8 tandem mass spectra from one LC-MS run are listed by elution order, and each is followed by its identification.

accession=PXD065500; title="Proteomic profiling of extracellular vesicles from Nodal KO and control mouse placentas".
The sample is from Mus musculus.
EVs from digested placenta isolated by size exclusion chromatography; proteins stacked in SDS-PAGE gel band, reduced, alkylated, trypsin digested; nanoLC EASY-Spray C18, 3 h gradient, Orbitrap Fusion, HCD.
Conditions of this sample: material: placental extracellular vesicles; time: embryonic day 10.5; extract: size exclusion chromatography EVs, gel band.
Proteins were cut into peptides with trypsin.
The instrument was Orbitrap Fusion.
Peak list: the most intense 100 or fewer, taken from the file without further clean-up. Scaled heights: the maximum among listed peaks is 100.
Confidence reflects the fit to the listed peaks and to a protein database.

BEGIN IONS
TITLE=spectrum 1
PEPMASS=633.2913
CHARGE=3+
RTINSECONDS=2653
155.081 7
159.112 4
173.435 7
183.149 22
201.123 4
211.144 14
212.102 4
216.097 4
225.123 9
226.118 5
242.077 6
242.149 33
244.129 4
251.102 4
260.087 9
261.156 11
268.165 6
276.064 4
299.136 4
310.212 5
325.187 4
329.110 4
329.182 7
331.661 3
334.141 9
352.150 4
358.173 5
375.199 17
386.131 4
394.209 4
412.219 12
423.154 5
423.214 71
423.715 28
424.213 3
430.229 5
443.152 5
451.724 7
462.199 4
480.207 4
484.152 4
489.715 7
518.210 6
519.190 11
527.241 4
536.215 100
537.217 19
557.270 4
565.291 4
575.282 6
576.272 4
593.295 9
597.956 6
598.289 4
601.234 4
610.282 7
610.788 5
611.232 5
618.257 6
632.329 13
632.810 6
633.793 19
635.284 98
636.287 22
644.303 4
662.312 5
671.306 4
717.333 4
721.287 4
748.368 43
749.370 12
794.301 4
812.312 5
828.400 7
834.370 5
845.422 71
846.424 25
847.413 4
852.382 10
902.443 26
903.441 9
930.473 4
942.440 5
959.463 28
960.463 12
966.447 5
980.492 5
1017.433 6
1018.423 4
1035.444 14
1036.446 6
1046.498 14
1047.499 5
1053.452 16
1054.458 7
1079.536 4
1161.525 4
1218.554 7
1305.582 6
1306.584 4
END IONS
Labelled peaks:
  261.156 y_2+ +NK
  375.199 y_3+ +N
  536.215 y_4+ +C[+58.0055]
  635.284 y_5+ +V
  748.368 y_6+ +L
  845.422 y_7+ +P
  423.214 y_7++
  902.443 y_8+ +G
  451.724 y_8++
  959.463 y_9+ +G
  1046.498 y_10+ +S
  1161.525 y_11+ +D
  1218.554 y_12+ +G
  1305.582 y_13+ +S
  242.149 b_2+ +IQ
  329.182 b_3+ +S
  430.229 b_4+ +T
  593.295 b_5+ +Y
  852.382 b_8+ +SGD
  1053.452 b_11+ +SGG
  244.129 y_2-NH3+
  358.173 y_3-NH3+
  518.210 y_4-H2O+
  519.190 y_4-NH3+
  618.257 y_5-NH3+
  828.400 y_7-NH3+
  942.440 y_9-NH3+
  225.123 b_2-NH3+
  412.219 b_4-H2O+
  575.282 b_5-H2O+
  576.272 b_5-NH3+
  662.312 b_6-H2O+
  834.370 b_8-H2O+
  1035.444 b_11-H2O+
  565.291 a_5+
  155.081 internal GP
  183.149 internal PL-CO
  211.144 internal PL
  212.102 internal GGP
  216.097 internal QS
  242.077 internal SGD-H2O
  251.102 internal YS
  260.087 internal SGD
  268.165 internal GPL
  276.064 internal C[+58.0055]N
  299.136 internal SGGP
  310.212 internal PLV
  325.187 internal GGPL
  334.141 internal STY-H2O
  352.150 internal STY
  423.154 internal YSGD
  480.207 internal QSTY
  423.715 y_7++ iso1
  424.213 y_7++ iso2
  537.217 y_4+ iso1
  636.287 y_5+ iso1
  749.370 y_6+ iso1
  846.424 y_7+ iso1
  903.441 y_8+ iso1
  960.463 y_9+ iso1
  1036.446 b_11-H2O+ iso1
  1047.499 y_10+ iso1
  1054.458 b_11+ iso1
  1306.584 y_13+ iso1
Shortlist:
- IQSTYSGDSGGPLVC[+58.0055]NNK (confidence 90%)
Source protein: Granzyme F (Gzmf, P08883) | Position in protein: 196-213

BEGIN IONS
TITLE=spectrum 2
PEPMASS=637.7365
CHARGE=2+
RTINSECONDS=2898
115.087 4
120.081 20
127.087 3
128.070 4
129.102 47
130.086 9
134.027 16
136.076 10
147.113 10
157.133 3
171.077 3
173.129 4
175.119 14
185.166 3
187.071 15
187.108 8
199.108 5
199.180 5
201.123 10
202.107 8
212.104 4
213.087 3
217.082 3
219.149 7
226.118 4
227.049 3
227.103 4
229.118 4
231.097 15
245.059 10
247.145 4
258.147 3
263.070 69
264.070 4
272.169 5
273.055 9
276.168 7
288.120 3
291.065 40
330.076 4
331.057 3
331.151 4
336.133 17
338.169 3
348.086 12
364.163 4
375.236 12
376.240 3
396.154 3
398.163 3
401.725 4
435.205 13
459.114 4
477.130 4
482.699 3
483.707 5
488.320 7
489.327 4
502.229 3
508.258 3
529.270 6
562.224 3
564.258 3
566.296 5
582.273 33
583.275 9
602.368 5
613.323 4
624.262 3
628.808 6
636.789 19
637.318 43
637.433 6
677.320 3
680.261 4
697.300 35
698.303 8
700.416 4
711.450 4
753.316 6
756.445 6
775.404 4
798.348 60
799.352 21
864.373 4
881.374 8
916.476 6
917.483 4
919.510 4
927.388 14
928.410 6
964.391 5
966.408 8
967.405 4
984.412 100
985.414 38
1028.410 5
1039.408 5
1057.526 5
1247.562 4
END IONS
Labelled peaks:
  175.119 y_1+ +R
  336.133 y_2+ +C[+58.0055]
  435.205 y_3+ +V
  582.273 y_4+ +F
  697.300 y_5+ +D
  798.348 y_6+ +T
  927.388 y_7+ +E
  984.412 y_8+ +G
  291.065 b_2+ +C[+58.0055]E
  348.086 b_3+ +G
  477.130 b_4+ +E
  564.258 y_4-H2O+
  966.408 y_8-H2O+
  483.707 y_8-H2O++
  273.055 b_2-H2O+
  330.076 b_3-H2O+
  459.114 b_4-H2O+
  134.027 a_1+
  263.070 a_2+
  187.071 internal EG
  213.087 internal ET-H2O
  217.082 internal TD
  219.149 internal FV-CO
  231.097 internal ET
  247.145 internal FV
  288.120 internal GET
  120.081 imm(F)
  264.070 a_2+ iso1
  583.275 y_4+ iso1
  698.303 y_5+ iso1
  799.352 y_6+ iso1
  967.405 y_8-H2O+ iso1
  985.414 y_8+ iso1
Shortlist:
- C[+58.0055]EGETDFVC[+58.0055]R (confidence 90%)
Source protein: Plasminogen (Plg, P20918) | Position in protein: 53-62

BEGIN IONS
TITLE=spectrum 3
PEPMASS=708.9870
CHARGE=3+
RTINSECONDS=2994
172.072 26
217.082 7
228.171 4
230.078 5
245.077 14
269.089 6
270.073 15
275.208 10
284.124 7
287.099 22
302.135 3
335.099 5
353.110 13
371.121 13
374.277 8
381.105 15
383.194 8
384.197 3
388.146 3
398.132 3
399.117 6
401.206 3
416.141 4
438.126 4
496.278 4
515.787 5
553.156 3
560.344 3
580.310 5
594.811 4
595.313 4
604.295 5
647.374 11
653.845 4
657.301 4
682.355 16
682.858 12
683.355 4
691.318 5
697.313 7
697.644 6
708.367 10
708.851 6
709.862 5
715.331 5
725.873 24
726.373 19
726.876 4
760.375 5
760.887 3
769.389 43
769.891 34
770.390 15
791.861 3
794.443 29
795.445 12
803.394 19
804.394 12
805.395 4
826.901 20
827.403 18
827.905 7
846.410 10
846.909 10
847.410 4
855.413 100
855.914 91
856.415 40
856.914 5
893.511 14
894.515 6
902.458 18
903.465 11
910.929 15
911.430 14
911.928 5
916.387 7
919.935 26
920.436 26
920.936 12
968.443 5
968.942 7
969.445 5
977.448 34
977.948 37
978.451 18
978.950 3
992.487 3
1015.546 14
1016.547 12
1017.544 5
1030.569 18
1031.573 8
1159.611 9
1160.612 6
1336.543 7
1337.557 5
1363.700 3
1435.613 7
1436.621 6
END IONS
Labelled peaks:
  275.208 y_2+ +KK
  374.277 y_3+ +V
  560.344 y_5+ +GE
  647.374 y_6+ +S
  794.443 y_7+ +F
  893.511 y_8+ +V
  1030.569 y_9+ +H
  515.787 y_9++
  1159.611 y_10+ +E
  580.310 y_10++
  653.845 y_11++ +F
  1363.700 y_12+ +G
  682.355 y_12++
  725.873 y_13++ +S
  769.389 y_14++ +S
  826.901 y_15++ +D
  855.413 y_16++ +G
  919.935 y_17++ +E
  977.448 y_18++ +D
  172.072 b_2+ +GN
  287.099 b_3+ +D
  416.141 b_4+ +E
  760.375 y_14-H2O++
  846.410 y_16-H2O++
  910.929 y_17-H2O++
  968.443 y_18-H2O++
  968.942 y_18-NH3++
  269.089 b_3-H2O+
  270.073 b_3-NH3+
  398.132 b_4-H2O+
  399.117 b_4-NH3+
  388.146 a_4+
  217.082 internal DE-CO
  228.171 internal VK
  230.078 internal ND
  245.077 internal DE
  682.858 y_12++ iso1
  683.355 y_12++ iso2
  726.373 y_13++ iso1
  726.876 y_13++ iso2
  760.887 y_14-H2O++ iso1
  769.891 y_14++ iso1
  770.390 y_14++ iso2
  795.445 y_7+ iso1
  827.403 y_15++ iso1
  827.905 y_15++ iso2
  846.909 y_16-H2O++ iso1
  847.410 y_16-H2O++ iso2
  855.914 y_16++ iso1
  856.415 y_16++ iso2
  856.914 y_16++ iso3
  894.515 y_8+ iso1
  911.430 y_17-H2O++ iso1
  911.928 y_17-H2O++ iso2
  920.436 y_17++ iso1
  920.936 y_17++ iso2
  969.445 y_18-NH3++ iso1
  977.948 y_18++ iso1
  978.451 y_18++ iso2
  978.950 y_18++ iso3
  1031.573 y_9+ iso1
  1160.612 y_10+ iso1
Shortlist:
- GNDEGDSSGFEHVFSGEVKK (confidence 99%)
Chemical formula: C90H133N25O35 | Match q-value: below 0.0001 | Source protein: Uridylate-specific endoribonuclease (Endou, Q3V188) | Position in protein: 275-294 | Order taken from the database: G1-N2, G16-E17

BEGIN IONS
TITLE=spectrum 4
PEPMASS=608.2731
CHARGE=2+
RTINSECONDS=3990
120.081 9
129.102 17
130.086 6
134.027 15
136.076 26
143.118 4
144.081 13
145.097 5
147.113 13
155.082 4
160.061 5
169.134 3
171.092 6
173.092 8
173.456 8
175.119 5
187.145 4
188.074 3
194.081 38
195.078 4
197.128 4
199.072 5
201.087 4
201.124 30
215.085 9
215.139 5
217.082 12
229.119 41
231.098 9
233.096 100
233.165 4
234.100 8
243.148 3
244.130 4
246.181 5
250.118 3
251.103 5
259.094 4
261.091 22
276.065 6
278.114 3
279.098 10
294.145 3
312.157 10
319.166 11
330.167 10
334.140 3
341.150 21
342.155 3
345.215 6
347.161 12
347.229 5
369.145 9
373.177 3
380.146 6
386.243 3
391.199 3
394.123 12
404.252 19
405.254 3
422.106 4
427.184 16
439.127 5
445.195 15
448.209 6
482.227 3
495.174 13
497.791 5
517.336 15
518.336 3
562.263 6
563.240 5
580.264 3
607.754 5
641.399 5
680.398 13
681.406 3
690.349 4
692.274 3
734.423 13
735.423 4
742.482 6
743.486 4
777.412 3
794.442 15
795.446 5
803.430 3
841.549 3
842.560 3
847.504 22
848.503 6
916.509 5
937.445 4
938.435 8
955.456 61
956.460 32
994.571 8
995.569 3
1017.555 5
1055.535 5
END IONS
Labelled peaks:
  147.113 y_1+ +K
  246.181 y_2+ +V
  347.229 y_3+ +T
  404.252 y_4+ +G
  517.336 y_5+ +L
  680.398 y_6+ +Y
  794.442 y_7+ +N
  955.456 y_8+ +C[+58.0055]
  261.091 b_2+ +C[+58.0055]V
  422.106 b_3+ +C[+58.0055]
  129.102 y_1-H2O+
  130.086 y_1-NH3+
  386.243 y_4-H2O+
  777.412 y_7-NH3+
  937.445 y_8-H2O+
  938.435 y_8-NH3+
  134.027 a_1+
  233.096 a_2+
  391.199 internal NYL
  439.127 internal C[+58.0055]NY
  136.076 imm(Y)
  234.100 a_2+ iso1
  405.254 y_4+ iso1
  518.336 y_5+ iso1
  681.406 y_6+ iso1
  795.446 y_7+ iso1
  956.460 y_8+ iso1
Shortlist:
- C[+58.0055]VC[+58.0055]NYLGTVK (confidence 90%)
Source protein: Laminin subunit beta-1 (Lamb1, P02469) | Position in protein: 1028-1037

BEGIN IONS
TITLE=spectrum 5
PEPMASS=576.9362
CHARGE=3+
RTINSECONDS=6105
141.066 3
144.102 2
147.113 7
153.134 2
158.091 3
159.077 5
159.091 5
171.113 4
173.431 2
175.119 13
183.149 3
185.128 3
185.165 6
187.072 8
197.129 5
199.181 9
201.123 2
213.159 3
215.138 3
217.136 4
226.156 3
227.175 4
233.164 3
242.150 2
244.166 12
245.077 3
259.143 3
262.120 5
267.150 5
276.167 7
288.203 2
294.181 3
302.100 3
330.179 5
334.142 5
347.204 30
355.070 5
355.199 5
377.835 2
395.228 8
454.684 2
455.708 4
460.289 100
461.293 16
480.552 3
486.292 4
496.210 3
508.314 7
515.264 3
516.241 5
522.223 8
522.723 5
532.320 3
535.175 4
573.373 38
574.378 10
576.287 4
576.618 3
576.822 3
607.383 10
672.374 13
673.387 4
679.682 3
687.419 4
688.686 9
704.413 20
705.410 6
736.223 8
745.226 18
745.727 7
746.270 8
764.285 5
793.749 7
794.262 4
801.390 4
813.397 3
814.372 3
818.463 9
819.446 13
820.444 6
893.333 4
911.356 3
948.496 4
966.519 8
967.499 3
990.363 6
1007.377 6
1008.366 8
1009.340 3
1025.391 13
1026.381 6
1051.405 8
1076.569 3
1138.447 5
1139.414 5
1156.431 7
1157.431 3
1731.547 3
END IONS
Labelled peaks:
  175.119 y_1+ +R
  276.167 y_2+ +T
  347.204 y_3+ +A
  460.289 y_4+ +L
  573.373 y_5+ +I
  704.413 y_6+ +M
  818.463 y_7+ +N
  171.113 b_2+ +LG
  516.241 b_5+ +TDE
  764.285 b_7+ +SC[+58.0055]
  911.356 b_8+ +F
  1025.391 b_9+ +N
  1156.431 b_10+ +M
  158.091 y_1-NH3+
  259.143 y_2-NH3+
  330.179 y_3-NH3+
  948.496 y_8-NH3+
  746.270 b_7-H2O+
  893.333 b_8-H2O+
  1007.377 b_9-H2O+
  1008.366 b_9-NH3+
  1139.414 b_10-NH3+
  244.166 a_3+
  141.066 internal GT-H2O
  159.077 internal GT
  185.128 internal LA
  199.181 internal IL-CO
  227.175 internal IL
  245.077 internal DE
  262.120 internal FN
  461.293 y_4+ iso1
  574.378 y_5+ iso1
  705.410 y_6+ iso1
  1026.381 b_9+ iso1
  1157.431 b_10+ iso1
Shortlist:
- LGTDESC[+58.0055]FNMILATR (confidence 90%)
Source protein: Annexin A7 (Anxa7, Q07076) | Position in protein: 332-346
Likely also present: GEFFWLEPK, 2+, precursor 576.79. Ions: y_1+ 147.113, b_2+ 187.072, b_3+ 334.142, y_4+ 486.292, y_5+ 672.374, y_6+ 819.446, y_7+ 966.519

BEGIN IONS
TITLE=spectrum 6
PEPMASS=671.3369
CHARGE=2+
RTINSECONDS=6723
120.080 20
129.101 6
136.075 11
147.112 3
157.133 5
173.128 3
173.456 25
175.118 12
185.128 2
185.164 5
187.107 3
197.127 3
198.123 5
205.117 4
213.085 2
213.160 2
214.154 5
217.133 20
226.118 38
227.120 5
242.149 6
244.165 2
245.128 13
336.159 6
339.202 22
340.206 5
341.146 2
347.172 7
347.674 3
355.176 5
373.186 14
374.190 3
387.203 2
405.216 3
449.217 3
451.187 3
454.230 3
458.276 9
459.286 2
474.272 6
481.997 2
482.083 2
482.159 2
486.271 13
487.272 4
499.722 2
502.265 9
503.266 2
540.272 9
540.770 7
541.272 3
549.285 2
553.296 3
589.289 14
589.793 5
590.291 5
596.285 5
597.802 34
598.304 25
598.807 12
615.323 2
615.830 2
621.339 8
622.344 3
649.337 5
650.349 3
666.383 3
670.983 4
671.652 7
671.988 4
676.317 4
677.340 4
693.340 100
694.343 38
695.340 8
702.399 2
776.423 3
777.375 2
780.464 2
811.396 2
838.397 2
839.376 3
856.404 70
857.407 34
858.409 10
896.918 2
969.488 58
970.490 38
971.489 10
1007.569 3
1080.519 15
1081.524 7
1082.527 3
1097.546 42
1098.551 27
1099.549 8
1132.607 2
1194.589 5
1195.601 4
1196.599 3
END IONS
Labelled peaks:
  175.118 y_1+ +R
  449.217 y_3+ +LC[+58.0055]
  596.285 y_4+ +F
  693.340 y_5+ +P
  347.172 y_5++
  856.404 y_6+ +Y
  969.488 y_7+ +L
  1097.546 y_8+ +Q
  1194.589 y_9+ +P
  597.802 y_9++
  245.128 b_2+ +FP
  373.186 b_3+ +Q
  486.271 b_4+ +L
  649.337 b_5+ +Y
  676.317 y_5-NH3+
  839.376 y_6-NH3+
  1080.519 y_8-NH3+
  589.289 y_9-NH3++
  355.176 b_3-H2O+
  217.133 a_2+
  458.276 a_4+
  621.339 a_5+
  198.123 internal PQ-CO
  214.154 internal QL-CO
  226.118 internal PQ
  242.149 internal QL
  339.202 internal PQL
  405.216 internal QLY
  502.265 internal PQLY
  120.080 imm(F)
  136.075 imm(Y)
  227.120 internal PQ iso1
  340.206 internal PQL iso1
  347.674 y_5++ iso1
  374.190 b_3+ iso1
  459.286 a_4+ iso1
  487.272 b_4+ iso1
  503.266 internal PQLY iso1
  589.793 y_9-NH3++ iso1
  590.291 y_9-NH3++ iso2
  598.304 y_9++ iso1
  598.807 y_9++ iso2
  622.344 a_5+ iso1
  650.349 b_5+ iso1
  694.343 y_5+ iso1
  695.340 y_5+ iso2
  857.407 y_6+ iso1
  858.409 y_6+ iso2
  970.490 y_7+ iso1
  971.489 y_7+ iso2
  1081.524 y_8-NH3+ iso1
  1082.527 y_8-NH3+ iso2
  1098.551 y_8+ iso1
  1099.549 y_8+ iso2
  1195.601 y_9+ iso1
  1196.599 y_9+ iso2
Shortlist:
- FPQLYPFLC[+58.0055]R (confidence 90%)
Source protein: Type 2 lactosamine alpha-2,3-sialyltransferase (St3gal6, Q8VIB3) | Position in protein: 57-66

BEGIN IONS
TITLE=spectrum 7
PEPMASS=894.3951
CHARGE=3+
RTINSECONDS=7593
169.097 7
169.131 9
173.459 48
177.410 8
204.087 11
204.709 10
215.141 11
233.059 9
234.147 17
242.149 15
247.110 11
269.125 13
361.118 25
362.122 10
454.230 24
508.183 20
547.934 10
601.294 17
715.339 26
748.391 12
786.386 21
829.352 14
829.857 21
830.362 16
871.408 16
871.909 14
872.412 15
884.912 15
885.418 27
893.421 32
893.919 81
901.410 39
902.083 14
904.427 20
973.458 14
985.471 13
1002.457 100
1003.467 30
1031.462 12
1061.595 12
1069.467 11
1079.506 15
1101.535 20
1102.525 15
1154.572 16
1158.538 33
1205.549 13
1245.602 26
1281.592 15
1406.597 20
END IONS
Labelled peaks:
  234.147 y_2+ +SK
  454.230 y_4+ +GY
  601.294 y_5+ +F
  715.339 y_6+ +N
  786.386 y_7+ +A
  901.410 y_8+ +D
  1002.457 y_9+ +T
  1101.535 y_10+ +V
  1158.538 y_11+ +G
  1245.602 y_12+ +S
  1406.597 y_13+ +C[+58.0055]
  233.059 b_2+ +AC[+58.0055]
  361.118 b_3+ +Q
  508.183 b_4+ +F
  904.427 b_8+
  362.122 b_3+ iso1
  1003.467 y_9+ iso1
  1102.525 y_10+ iso1
Shortlist:
- AC[+58.0055]QFPVSLLEEC[+58.0055]SGVTDANFGYSK (confidence 90%)
Source protein: Sodium/potassium-transporting ATPase subunit beta-3 (Atp1b3, P97370) | Position in protein: 143-166

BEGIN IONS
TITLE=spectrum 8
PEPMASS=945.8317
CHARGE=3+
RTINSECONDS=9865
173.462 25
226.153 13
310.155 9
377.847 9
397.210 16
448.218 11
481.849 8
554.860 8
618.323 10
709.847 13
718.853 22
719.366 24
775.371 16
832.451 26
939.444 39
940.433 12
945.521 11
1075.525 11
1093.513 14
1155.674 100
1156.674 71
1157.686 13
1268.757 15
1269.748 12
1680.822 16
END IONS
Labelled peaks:
  448.218 y_4+
  618.323 y_6+ +AV
  719.366 y_7+ +T
  832.451 y_8+ +L
  1155.674 y_11+ +PLL
  1268.757 y_12+ +L
  939.444 b_9+
  1093.513 b_11+ +PG
  718.853 b_14++ +LET
  1680.822 b_16+ +ML
  1075.525 b_11-H2O+
  709.847 b_14-H2O++
  226.153 internal PK
  397.210 internal PGLE
  940.433 b_9+ iso1
  1156.674 y_11+ iso1
  1157.686 y_11+ iso2
  1269.748 y_12+ iso1
Shortlist:
- C[+58.0055]GPKPPPGFPGLETMLPLLLTAVSEGR (confidence 90%)
Source protein: Multifunctional protein CAD (Cad, B2RQC6) | Position in protein: 1696-1722